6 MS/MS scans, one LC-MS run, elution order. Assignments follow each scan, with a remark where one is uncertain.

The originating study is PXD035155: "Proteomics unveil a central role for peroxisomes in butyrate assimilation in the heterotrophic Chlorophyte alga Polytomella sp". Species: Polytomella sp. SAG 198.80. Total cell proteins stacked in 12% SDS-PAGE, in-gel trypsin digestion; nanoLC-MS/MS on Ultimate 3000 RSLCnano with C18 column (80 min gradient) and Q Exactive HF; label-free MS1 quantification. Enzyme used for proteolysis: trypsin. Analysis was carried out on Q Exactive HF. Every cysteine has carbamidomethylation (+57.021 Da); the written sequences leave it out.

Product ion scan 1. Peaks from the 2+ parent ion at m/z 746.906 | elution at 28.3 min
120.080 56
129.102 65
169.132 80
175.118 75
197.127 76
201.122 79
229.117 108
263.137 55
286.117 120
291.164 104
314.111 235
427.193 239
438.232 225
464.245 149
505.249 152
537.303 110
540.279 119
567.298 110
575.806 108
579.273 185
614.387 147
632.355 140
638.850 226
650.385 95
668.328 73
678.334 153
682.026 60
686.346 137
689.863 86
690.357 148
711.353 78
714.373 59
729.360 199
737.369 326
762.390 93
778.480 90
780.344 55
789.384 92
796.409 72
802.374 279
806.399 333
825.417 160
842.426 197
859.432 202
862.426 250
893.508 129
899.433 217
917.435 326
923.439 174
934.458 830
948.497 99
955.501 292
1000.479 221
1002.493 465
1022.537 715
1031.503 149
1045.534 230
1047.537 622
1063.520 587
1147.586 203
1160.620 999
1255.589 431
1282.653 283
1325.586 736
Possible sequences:
1) IDLQEDKLVFSGK picked at isotope +1 - 0.99
Peak annotations: 1022.537: y9, 955.501: b8, 438.232: y4, 842.426: b7, 632.355: y11(2+), 893.508: y8, 537.303: y5, 567.298: y10-NH3(2+), 229.117: b2, 575.806: y10(2+), 291.164: y3, 650.385: y6, 778.480: y7, 689.863: y12(2+), 201.122: a2, 129.102: y1-H2O, 120.080: immonium F

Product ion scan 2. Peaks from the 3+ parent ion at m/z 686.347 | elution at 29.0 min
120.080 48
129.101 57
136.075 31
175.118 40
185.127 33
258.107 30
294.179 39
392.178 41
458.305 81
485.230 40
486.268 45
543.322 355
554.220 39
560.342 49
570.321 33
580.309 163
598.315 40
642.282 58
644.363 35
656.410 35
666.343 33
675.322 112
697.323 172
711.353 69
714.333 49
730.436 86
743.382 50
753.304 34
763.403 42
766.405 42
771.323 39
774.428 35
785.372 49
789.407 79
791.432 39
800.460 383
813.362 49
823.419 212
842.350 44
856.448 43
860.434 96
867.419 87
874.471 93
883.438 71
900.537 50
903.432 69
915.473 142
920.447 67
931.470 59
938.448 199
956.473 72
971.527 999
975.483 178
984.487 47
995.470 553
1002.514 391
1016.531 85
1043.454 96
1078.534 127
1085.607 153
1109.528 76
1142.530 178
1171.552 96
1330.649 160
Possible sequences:
1) EQLNIQEAQSDGSLPLSAR picked at isotope +1 - 0.95
Peak annotations: 1002.514: y10, 800.460: y8, 543.322: y5, 580.309: b5-H2O, 1330.649: y13, 598.315: b5, 175.118: y1, 485.230: b4, 656.410: y6, 570.321: a5, 258.107: b2

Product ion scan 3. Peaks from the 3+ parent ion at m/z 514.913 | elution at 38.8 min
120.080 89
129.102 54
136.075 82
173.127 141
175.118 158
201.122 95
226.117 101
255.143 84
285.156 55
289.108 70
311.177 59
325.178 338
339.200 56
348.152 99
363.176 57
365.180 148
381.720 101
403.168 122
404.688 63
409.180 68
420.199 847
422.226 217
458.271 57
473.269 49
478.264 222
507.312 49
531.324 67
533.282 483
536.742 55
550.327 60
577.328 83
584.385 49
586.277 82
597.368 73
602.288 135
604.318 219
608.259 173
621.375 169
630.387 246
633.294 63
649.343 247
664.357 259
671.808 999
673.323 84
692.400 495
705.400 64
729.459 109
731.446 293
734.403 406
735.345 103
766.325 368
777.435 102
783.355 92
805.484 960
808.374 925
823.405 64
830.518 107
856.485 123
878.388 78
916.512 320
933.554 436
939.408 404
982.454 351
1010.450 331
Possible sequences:
1) SLGNVTVDMAIGGMR, carrying a sodium ion in place of a proton (+21.982 Da) at an undetermined site - 0.90
Peak annotations: 671.808: y13(2+), 808.374: b8, 420.199: y4, 533.282: y5, 939.408: b9, 982.454: a10, 1010.450: b10, 604.318: y6, 175.118: y1, 173.127: a2, 403.168: y4-NH3, 201.122: b2, 586.277: y11(2+), 363.176: y3, 536.742: y10(2+)

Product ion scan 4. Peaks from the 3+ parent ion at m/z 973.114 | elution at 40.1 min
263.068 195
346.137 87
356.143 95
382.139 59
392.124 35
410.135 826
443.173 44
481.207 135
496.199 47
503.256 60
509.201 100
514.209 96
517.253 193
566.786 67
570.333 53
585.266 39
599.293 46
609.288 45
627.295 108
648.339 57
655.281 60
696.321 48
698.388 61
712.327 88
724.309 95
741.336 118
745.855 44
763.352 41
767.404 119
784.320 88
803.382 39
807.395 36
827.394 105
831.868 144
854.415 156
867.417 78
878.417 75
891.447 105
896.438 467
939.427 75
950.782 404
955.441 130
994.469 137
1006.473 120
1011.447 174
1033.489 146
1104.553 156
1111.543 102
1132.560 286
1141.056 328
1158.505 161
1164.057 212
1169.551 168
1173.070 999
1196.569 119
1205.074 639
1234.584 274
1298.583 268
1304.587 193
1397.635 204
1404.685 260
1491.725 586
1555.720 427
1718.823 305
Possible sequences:
1) M[Oxidation]DFVPEESALNLSAVEVDKDTMAM[Dioxidation]VK - 0.20
2) M[Oxidation]DFVPEESALNLSAVEVDKDTM[Dioxidation]AMVK - 0.15
Peak annotations (first sequence): 410.135: b3, 1205.074: y22(2+), 1555.720: y14, 1298.583: y11, 1397.635: y12, 263.068: b2, 1169.551: y10, 481.207: a4, 955.441: y8, 1196.569: y22-NH3(2+), 627.295: internal PEESAL, 509.201: b4, 514.209: internal PEESA, 356.143: internal PEE, 712.327: y6, 346.137: b3-CH4SO, 382.139: a3, 443.173: internal PEES, 392.124: b3-H2O

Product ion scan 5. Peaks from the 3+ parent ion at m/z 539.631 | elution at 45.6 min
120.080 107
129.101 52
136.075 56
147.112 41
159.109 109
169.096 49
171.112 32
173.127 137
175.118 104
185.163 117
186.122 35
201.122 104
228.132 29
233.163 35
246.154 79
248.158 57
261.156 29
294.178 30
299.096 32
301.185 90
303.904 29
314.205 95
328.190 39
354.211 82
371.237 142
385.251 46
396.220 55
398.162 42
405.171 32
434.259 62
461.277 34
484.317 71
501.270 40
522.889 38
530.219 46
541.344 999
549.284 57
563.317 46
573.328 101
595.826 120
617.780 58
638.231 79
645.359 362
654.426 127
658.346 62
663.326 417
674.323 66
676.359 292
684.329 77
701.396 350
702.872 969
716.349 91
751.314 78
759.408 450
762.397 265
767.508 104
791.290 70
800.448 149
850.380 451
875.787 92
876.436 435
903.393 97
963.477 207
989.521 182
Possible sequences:
1) VLDVTGQDLIGLPVR and a sodium ion in place of a proton (+21.982 Da), position not fixed by the fragments - 0.90
Peak annotations: 541.344: y5, 702.872: y13(2+), 850.380: b8, 759.408: y14(2+), 645.359: y12(2+), 963.477: b9, 371.237: y3, 173.127: internal VT-CO, 654.426: y6, 595.826: y11(2+), 185.163: a2, 767.508: y7, 201.122: internal VT, 175.118: y1, 354.211: y3-NH3, 484.317: y4, 186.122: y3(2+), 171.112: internal IG

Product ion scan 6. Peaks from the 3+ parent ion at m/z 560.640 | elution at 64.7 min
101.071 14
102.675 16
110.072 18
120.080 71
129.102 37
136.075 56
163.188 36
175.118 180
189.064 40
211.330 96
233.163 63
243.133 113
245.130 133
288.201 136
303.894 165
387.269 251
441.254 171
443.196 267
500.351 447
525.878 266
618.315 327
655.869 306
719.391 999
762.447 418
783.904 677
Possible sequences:
1) IEQLAPFPFDLVLR plus a sodium ion in place of a proton (+21.982 Da), site not determined - 0.90
Peak annotations: 719.391: y12(2+), 783.904: y13(2+), 500.351: y4, 387.269: y3, 175.118: y1, 288.201: y2, 243.133: b2, 120.080: immonium F, 101.071: immonium Q